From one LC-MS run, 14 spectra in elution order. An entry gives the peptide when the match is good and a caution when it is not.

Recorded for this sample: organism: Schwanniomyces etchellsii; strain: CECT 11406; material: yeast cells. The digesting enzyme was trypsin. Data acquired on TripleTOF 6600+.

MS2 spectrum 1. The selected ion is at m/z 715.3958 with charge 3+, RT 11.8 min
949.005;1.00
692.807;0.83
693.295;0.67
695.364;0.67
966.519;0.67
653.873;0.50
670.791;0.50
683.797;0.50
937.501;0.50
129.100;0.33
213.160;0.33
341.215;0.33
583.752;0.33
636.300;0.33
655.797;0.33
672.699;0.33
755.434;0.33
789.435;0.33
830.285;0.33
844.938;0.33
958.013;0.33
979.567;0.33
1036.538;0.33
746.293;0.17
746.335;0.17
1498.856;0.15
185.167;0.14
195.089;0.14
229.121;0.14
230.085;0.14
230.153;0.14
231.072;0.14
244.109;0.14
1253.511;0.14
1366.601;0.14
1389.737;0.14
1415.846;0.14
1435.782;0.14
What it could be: {"VIDKNGKPNIQVEFKGETK": "90%"}
Mass error: +0.9 ppm; Neutral mass: 2143.166 Da
Peak labels:
mz,ion
937.501,y8
1389.737,y12
695.364,y12(2+)
844.938,y15(2+) +NGK
213.160,b2 +VI
755.434,b7
966.519,b9 +PN
653.873,b12(2+) +IQV
1435.782,b13 +E
949.005,b17(2+)
129.100,y1-H2O
230.153,y2-H2O
958.013,y17-NH3(2+)
185.167,a2
341.215,internal IQV

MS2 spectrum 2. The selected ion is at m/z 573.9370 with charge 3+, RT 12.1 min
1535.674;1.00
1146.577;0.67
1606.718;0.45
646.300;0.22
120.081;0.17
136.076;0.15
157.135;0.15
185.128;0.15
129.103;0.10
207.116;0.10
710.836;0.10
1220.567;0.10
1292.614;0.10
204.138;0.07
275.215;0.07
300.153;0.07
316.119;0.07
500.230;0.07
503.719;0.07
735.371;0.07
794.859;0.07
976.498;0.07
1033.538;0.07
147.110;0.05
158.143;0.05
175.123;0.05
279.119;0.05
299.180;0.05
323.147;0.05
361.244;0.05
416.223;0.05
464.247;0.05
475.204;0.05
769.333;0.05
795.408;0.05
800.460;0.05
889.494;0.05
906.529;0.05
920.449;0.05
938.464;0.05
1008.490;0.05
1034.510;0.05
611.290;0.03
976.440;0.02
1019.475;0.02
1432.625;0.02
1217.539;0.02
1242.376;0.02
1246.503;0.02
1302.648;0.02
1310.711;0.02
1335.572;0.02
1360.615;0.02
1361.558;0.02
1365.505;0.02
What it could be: {"LADEATLGREENMDR": "99%"}
Mass error: -0.1 ppm; Neutral mass: 1718.789 Da
Peak labels:
mz,ion
475.204,y7(2+)
503.719,y8(2+) +G
1220.567,y10 +TL
646.300,y11(2+) +A
710.836,y12(2+) +E
1535.674,y13 +D
1606.718,y14 +A
185.128,b2 +LA
300.153,b3 +D
500.230,b5 +EA
464.247,b9(2+)
794.859,y14-H2O(2+)
157.135,a2

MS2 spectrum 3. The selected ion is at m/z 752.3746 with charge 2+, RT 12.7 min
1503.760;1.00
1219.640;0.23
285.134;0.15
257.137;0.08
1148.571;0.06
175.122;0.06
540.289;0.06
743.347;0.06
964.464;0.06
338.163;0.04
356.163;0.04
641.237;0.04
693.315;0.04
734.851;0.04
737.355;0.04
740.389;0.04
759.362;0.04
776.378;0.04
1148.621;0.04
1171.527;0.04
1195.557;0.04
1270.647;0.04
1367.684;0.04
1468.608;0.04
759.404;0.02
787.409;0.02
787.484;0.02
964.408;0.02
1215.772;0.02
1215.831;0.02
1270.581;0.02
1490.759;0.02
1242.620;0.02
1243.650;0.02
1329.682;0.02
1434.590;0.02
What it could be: {"HFAALSTNAEEVSK": "90%"}
Mass error: -1.2 ppm; Neutral mass: 1502.735 Da
Peak labels:
mz,ion
776.378,y7
964.464,y9 +ST
1148.571,y11 +AL
1219.640,y12 +A
285.134,b2 +HF
540.289,b5 +AAL
1171.527,b11
1270.581,b12 +V
759.362,y7-NH3
338.163,b3-H2O
257.137,a2

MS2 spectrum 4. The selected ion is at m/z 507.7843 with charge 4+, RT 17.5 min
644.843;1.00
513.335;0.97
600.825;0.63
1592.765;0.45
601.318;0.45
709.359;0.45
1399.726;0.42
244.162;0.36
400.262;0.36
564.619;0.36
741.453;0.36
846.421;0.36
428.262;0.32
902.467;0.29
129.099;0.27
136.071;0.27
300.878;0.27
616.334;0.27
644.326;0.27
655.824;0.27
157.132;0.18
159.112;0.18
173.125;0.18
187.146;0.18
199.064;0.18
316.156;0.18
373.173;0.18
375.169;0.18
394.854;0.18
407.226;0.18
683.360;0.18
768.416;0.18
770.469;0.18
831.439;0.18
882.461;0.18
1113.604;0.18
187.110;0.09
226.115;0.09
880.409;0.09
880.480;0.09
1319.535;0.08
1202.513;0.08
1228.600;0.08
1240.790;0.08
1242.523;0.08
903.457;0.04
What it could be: {"KVTAIVESPEGERIIC[Carbamidomethyl]VK": "60%"}
Neutral mass: 2027.108 Da
Peak labels:
mz,ion
600.825,y10(2+)
400.262,b4
513.335,b5 +I
741.453,b7 +VE

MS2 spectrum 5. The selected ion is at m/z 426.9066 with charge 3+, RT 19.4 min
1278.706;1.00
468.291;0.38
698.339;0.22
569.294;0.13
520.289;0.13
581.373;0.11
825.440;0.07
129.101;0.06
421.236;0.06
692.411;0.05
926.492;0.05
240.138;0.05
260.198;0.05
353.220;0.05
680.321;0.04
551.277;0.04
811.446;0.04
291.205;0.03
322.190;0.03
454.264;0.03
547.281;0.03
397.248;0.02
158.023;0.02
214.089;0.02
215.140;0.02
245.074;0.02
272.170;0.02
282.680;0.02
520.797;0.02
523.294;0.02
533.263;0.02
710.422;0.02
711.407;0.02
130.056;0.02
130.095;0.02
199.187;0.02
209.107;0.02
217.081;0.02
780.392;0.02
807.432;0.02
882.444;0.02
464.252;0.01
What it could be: {"[Gln->pyro-Glu]-QKITDEIAHLK": "99%"}
Mass error: +0.0 ppm; Neutral mass: 1277.698 Da
Peak labels:
mz,ion
260.198,y2 +LK
468.291,y4 +AH
581.373,y5 +I
710.422,y6 +E
825.440,y7 +D
926.492,y8 +T
520.289,y9(2+) +I
240.138,b2 +[Gln->pyro-Glu]-QK
353.220,b3 +I
454.264,b4 +T
569.294,b5 +D
698.339,b6 +E
882.444,b8 +IA
129.101,y1-H2O
282.680,y5-NH3(2+)
692.411,y6-H2O
807.432,y7-H2O
551.277,b5-H2O
680.321,b6-H2O
421.236,prec-NH3(3+)
1278.706,prec
215.140,internal IT
217.081,internal TD

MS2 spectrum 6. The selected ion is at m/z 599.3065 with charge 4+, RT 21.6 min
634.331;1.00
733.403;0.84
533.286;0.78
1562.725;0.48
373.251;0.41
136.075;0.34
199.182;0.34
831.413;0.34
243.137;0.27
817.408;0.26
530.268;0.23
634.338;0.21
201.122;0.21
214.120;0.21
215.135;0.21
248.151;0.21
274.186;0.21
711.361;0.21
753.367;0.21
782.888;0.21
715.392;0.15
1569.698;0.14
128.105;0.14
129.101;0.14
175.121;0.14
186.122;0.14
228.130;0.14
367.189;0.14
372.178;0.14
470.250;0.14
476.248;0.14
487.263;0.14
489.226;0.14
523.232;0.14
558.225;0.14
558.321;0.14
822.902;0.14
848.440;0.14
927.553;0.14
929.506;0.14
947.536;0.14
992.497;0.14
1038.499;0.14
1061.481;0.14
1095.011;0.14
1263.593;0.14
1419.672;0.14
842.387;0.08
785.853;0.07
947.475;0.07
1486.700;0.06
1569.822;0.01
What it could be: {"EIEKYRDAQDSIGGVVTC[Carbamidomethyl]VVR": "99%"}
Mass error: -1.7 ppm; Neutral mass: 2393.197 Da
Peak labels:
mz,ion
175.121,y1 +R
274.186,y2 +V
373.251,y3 +V
533.286,y4 +C[Carbamidomethyl]
634.338,y5 +T
733.403,y6 +V
243.137,b2 +EI
372.178,b3 +E
753.367,b13(2+)
1562.725,b14 +G
831.413,b15(2+) +V
715.392,y6-H2O
822.902,b15-NH3(2+)
215.135,a2
201.122,internal SI
214.120,internal GGV
136.075,imm Y

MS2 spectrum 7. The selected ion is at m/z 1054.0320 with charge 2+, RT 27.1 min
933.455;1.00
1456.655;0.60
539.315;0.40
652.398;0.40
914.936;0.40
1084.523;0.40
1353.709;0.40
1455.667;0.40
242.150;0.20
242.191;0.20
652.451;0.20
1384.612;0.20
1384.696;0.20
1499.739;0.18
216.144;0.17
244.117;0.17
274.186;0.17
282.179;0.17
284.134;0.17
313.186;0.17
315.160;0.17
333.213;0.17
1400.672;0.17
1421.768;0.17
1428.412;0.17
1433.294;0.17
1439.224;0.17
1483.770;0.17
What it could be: {"QLPSILADNAGYDSSELVSK": "90%"}
Mass error: +0.6 ppm; Neutral mass: 2106.049 Da
Peak labels:
mz,ion
333.213,y3 +VSK
1084.523,y10
1384.612,y13 +DNA
1455.667,y14 +A
933.455,y18(2+)
242.150,b2 +QL
539.315,b5 +PSI
652.398,b6 +L

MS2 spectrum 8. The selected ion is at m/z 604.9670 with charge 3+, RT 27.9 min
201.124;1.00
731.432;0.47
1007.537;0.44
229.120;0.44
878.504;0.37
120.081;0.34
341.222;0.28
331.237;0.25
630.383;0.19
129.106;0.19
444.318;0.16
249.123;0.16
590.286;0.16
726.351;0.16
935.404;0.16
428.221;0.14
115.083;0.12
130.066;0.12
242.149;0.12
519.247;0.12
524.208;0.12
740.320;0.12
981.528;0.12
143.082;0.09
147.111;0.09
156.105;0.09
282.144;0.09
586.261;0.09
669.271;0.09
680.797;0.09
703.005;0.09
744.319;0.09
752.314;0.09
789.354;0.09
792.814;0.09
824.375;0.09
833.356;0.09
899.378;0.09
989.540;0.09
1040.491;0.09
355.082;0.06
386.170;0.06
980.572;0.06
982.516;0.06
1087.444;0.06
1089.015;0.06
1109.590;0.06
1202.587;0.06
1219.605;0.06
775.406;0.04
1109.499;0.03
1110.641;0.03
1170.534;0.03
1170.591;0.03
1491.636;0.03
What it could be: {"DIGGSSSTTEFTDAILAK": "90%"}
Mass error: +0.2 ppm; Neutral mass: 1811.879 Da
Peak labels:
mz,ion
147.111,y1 +K
331.237,y3 +LA
444.318,y4 +I
630.383,y6 +DA
731.432,y7 +T
878.504,y8 +F
1007.537,y9 +E
229.120,b2 +DI
935.404,b10
989.540,y9-H2O
201.124,a2
249.123,internal FT
120.081,imm F

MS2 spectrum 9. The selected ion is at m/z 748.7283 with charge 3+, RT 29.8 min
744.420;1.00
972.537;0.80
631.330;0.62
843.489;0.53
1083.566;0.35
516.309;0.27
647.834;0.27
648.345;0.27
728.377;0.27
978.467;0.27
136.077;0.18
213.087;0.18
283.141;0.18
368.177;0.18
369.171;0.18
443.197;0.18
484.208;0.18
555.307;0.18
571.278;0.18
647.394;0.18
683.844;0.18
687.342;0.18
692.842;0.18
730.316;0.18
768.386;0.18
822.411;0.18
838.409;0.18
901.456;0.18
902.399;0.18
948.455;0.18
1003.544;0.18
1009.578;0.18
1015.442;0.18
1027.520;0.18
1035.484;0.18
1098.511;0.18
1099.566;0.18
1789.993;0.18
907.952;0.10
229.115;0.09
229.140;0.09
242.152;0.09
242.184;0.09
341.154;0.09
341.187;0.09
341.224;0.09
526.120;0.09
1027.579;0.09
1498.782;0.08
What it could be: {"IKTPDLGGSSSTQEVIDDIIR": "90%"}
Mass error: -0.6 ppm; Neutral mass: 2243.163 Da
Peak labels:
mz,ion
516.309,y4
631.330,y5 +D
744.420,y6 +I
843.489,y7 +V
972.537,y8 +E
242.184,b2 +IK
555.307,b5 +TPD
1083.566,y9-NH3
692.842,b14-NH3(2+)

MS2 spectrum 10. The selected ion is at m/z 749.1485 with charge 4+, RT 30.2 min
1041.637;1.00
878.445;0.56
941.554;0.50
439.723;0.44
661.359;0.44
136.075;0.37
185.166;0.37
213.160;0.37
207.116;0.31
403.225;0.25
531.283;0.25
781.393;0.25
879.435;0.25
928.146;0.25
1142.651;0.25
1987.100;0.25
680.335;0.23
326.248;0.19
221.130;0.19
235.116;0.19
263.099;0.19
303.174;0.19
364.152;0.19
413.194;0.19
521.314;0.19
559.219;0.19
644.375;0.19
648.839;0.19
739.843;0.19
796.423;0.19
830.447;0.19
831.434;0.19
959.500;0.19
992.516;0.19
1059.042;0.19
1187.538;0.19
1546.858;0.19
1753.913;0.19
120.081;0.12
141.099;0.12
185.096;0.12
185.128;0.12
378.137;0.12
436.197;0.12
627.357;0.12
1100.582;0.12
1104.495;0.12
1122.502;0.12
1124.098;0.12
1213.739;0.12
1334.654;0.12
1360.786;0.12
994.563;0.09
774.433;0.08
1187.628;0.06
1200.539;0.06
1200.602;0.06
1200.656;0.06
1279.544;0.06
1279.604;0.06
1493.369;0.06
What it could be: {"LVLAAC[Carbamidomethyl]TWQRPHLIVLDEPTNYLDR": "90%"}
Mass error: +1.9 ppm; Neutral mass: 2992.565 Da
Peak labels:
mz,ion
403.225,y3 +LDR
680.335,y5 +NY
781.393,y6 +T
878.445,y7 +P
439.723,y7(2+)
1122.502,y9 +DE
1334.654,y11 +VL
213.160,b2 +LV
326.248,b3 +L
648.839,b11(2+)
1546.858,b13 +HL
830.447,b14(2+) +I
1987.100,b17 +VLD
1104.495,y9-H2O
1124.098,y18-H2O(2+)
185.166,a2
136.075,imm Y

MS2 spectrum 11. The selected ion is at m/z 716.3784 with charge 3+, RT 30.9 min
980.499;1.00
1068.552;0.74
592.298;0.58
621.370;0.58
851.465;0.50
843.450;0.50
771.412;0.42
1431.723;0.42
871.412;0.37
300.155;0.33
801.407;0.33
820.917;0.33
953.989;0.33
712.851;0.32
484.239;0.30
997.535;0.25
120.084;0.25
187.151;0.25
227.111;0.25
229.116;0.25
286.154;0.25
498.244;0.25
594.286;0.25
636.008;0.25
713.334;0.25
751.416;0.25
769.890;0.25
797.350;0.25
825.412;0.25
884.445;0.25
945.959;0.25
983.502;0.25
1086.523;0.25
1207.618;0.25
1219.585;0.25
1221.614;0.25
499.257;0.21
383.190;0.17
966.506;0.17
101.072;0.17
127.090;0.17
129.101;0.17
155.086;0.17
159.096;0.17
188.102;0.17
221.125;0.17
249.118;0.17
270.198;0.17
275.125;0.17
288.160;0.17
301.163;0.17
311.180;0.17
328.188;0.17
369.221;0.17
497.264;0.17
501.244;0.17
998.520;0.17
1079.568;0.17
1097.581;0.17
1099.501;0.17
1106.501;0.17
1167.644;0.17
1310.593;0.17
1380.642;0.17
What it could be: {"IRVMEVDPGAVETEFSLVR": "90%"}
Mass error: +1.9 ppm; Neutral mass: 2146.113 Da
Peak labels:
mz,ion
621.370,y5
851.465,y7 +TE
980.499,y8 +E
1079.568,y9 +V
1207.618,y11 +GA
843.450,b7
499.257,b9(2+) +PG
1068.552,b10 +A
825.412,b7-H2O
300.155,internal AVE

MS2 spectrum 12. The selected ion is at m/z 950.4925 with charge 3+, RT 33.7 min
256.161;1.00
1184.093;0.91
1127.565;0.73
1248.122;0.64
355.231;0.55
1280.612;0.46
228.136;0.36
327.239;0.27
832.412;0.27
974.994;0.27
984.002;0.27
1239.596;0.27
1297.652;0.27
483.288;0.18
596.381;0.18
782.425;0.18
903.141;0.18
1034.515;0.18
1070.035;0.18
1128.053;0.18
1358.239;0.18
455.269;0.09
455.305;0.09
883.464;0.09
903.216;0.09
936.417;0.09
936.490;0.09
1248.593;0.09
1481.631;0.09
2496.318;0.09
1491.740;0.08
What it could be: {"AAIVQIDATPFKQWFETHYGQTLGK": "90%"}
Mass error: +0.3 ppm; Neutral mass: 2848.456 Da
Peak labels:
mz,ion
1280.612,y11
984.002,y16(2+)
1034.515,y17(2+) +T
1070.035,y18(2+) +A
1127.565,y19(2+) +D
1184.093,y20(2+) +I
1248.122,y21(2+) +Q
1297.652,y22(2+) +V
256.161,b3 +AAI
355.231,b4 +V
483.288,b5 +Q
596.381,b6 +I
974.994,y16-H2O(2+)
1239.596,y21-NH3(2+)
327.239,a4

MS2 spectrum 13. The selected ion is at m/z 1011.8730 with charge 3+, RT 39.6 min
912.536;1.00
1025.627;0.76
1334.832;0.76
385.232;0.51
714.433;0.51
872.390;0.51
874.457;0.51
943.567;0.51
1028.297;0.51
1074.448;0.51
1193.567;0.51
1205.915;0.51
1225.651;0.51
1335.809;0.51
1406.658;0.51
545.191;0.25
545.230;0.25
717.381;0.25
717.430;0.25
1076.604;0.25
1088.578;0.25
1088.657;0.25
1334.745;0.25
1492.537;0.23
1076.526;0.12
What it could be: {"LGQDGLMLTYGGMSFQPVIIPTAVHIFK": "60%"}
Neutral mass: 3032.597 Da
Peak labels:
mz,ion
714.433,y6
912.536,y8 +PT
1025.627,y9 +I
1334.832,y12 +PVI
1225.651,y22(2+)
1406.658,b14-H2O

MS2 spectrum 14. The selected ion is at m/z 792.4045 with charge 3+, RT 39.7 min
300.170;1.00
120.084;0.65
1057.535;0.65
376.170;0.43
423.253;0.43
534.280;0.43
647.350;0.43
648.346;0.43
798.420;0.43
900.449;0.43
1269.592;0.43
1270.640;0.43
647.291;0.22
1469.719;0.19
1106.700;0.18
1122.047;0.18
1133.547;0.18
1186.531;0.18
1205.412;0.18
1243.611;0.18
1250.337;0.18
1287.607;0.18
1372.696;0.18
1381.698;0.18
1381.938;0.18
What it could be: {"LWYAILEAQTETGTPFMLYK": "90%"}
Mass error: -0.1 ppm; Neutral mass: 2374.192 Da
Peak labels:
mz,ion
423.253,y3 +LYK
798.420,y6 +PFM
1057.535,y9 +TGT
1287.607,y11 +TE
300.170,b2 +LW
534.280,b4 +YA
647.350,b5 +I
1469.719,y13-NH3
376.170,internal PFM
120.084,imm F